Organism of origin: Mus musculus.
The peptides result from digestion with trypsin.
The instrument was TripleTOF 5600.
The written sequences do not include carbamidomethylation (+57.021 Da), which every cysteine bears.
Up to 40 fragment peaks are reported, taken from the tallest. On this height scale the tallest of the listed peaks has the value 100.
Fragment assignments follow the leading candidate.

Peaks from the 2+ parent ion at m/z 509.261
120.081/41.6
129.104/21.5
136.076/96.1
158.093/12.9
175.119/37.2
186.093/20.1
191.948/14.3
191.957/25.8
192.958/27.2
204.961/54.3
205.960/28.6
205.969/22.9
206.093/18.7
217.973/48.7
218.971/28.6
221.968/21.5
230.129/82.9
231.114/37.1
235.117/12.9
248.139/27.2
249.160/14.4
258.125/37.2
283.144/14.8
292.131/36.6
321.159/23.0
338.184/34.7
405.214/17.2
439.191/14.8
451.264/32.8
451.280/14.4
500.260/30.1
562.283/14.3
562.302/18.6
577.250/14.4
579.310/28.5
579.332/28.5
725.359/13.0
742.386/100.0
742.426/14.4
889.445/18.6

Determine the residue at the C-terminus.
Arginine [R].

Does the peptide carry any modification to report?
Modifications to report: none.

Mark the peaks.
120.081 Imm-F
136.076 Imm-Y
158.093 y1-NH3
175.119 y1
248.139 a2
258.125 b2-H2O
321.159 y2-NH3
338.184 y2
405.214 int YQL
439.191 b3
451.264 y3
500.260 prec-H2O(2+)
562.302 y4-NH3
579.332 y4
725.359 y5-NH3
742.386 y5
889.445 y6

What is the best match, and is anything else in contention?
QFYQLYR (confidence 0.99)

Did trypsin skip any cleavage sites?
No, none.

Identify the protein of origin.
Intraflagellar transport protein 27 homolog (Ift27, Q9D0P8), residues 170 to 176.

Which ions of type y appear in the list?
y1, y2, y3, y4, y5 and y6.

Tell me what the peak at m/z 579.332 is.
The signal at m/z 579.332 corresponds to y4, namely the last 4 residues (QLYR), charge 1+.